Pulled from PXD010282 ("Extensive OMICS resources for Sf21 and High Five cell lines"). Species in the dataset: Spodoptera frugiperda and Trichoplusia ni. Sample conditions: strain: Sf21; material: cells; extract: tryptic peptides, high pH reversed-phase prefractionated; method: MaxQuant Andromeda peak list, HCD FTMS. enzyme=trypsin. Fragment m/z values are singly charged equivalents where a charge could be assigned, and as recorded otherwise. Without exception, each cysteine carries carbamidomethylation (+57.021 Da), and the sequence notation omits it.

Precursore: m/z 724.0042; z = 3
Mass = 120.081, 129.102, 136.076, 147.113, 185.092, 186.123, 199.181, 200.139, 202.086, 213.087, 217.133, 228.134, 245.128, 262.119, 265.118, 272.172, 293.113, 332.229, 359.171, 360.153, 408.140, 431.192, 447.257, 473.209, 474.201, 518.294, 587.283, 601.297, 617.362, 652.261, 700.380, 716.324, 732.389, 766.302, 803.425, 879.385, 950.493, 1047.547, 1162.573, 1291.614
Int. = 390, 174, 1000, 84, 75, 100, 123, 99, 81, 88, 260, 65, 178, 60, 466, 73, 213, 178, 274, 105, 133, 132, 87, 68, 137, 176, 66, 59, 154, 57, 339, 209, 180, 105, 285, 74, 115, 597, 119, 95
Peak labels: y1 147.113; y3 332.229; y4 447.257; y5 518.294; y6 617.362; y7 732.389; y8 803.425; y9 950.493; y10 1047.547; y11 1162.573; y12 1291.614; b2 293.113; b3 408.140; b5 652.261; b6 766.302; b7 879.385; y1-18 129.102; a2 265.118; internal-DP-28 185.092; internal-GK 186.123; internal-NI-28 200.139; internal-DP 213.087; internal-PF-28 217.133; internal-NI 228.134; internal-PF 245.128; internal-FN 262.119; internal-PFN 359.171; internal-DPF 360.153; internal-DPFA 431.192; internal-DPFN 474.201; internal-PFNIE 601.297; internal-PFNIED 716.324; immonium F 120.081; immonium Y 136.076
Candidate: YEDPFNIEDPFADVADGKK
Probability correct: 0.99
Elemental formula: C98H140N22O34
Calculated mass: 2168.9902 Da
Matched intensity: 90%
Cleavages seen: 15 of 18
Observed mass: 2168.991 Da
Order not fixed by the main ion series: Y1-E2, P4-F5, G17-K18